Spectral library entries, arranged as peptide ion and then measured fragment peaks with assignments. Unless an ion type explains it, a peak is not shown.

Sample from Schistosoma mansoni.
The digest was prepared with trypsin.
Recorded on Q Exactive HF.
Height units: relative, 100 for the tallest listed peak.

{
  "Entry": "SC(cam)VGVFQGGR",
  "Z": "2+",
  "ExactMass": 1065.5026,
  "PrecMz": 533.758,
  "mz": [84.044, 101.071, 120.081, 157.108, 175.118, 220.075, 248.069, 289.160, 304.164, 417.220, 564.288, 663.354, 720.376, 819.446],
  "I": [7, 7, 16, 3, 30, 6, 26, 6, 4, 4, 26, 11, 100, 54],
  "label": ["imm. Q-NH3", "imm. Q", "imm. F", "y1-H2O+", "y1+", "a2+", "b2+", "y3+", "int. GVF", "y4+", "y5+", "y6+", "y7+", "y8+"]
}
Certainty: almost certain

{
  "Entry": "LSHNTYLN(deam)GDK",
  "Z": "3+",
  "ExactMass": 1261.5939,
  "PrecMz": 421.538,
  "mz": [88.040, 110.071, 129.102, 130.086, 136.075, 147.112, 173.055, 197.103, 216.097, 225.098, 244.129, 252.108, 262.139, 288.082, 319.160, 338.181, 339.141, 353.156, 401.167, 416.176, 417.160, 434.187, 440.187, 452.225, 529.261, 535.262, 547.272, 553.270, 575.257, 688.340, 698.324, 716.335, 811.388],
  "I": [2, 26, 42, 20, 80, 29, 4, 3, 4, 21, 3, 8, 14, 7, 41, 4, 7, 6, 4, 11, 16, 100, 9, 8, 4, 20, 49, 19, 4, 5, 13, 8, 3],
  "label": ["imm. D", "imm. H", "y1-H2O+", "y1-NH3+", "imm. Y", "y1+", "int. N(deam)G", "int. SH-CO", "int. NT", "int. SH", "y2-H2O+", "int. HN", "y2+", "int. N(deam)GD", "y3+", "b3+", "int. SHN", "int. HNT", "int. LN(deam)GD", "y4-H2O+", "y4-NH3+", "y4+", "int. SHNT", "b4+", "y5-H2O+", "b5-H2O+", "y5+", "b5+", "y10++", "a6+", "b6-H2O+", "b6+", "y7+"]
}
Certainty: almost certain